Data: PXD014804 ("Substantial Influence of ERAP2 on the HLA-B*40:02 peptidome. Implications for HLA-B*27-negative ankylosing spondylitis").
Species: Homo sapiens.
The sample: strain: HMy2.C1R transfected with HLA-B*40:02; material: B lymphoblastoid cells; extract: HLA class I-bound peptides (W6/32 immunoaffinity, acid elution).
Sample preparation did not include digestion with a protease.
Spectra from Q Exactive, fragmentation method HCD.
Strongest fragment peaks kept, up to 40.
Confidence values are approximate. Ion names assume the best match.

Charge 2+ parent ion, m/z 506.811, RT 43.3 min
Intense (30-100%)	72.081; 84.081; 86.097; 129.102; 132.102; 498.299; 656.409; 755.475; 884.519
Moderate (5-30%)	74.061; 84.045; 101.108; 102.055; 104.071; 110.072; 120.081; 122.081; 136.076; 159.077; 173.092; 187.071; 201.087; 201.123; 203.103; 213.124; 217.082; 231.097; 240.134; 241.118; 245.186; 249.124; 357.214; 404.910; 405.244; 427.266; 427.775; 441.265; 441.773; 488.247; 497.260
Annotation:
mz,ion
72.081,imm V
84.045,imm E-18
84.081,imm K-17
86.097,imm L/I
101.108,a1
102.055,imm E
132.102,y1
159.077,internal AS
201.123,internal SL
240.134,b2-18
241.118,b2-17
245.186,y2
357.214,b3
441.265,b8^2+
498.299,prec-17^2+
656.409,y6
755.475,y7
884.519,y8
Leading candidate: KEVPRASLL, 99%
PTMs: none; Explained intensity: 62%; Bonds covered: 5 of 8; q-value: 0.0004; Organism: Homo sapiens; Precursor neutral mass: 1011.607 Da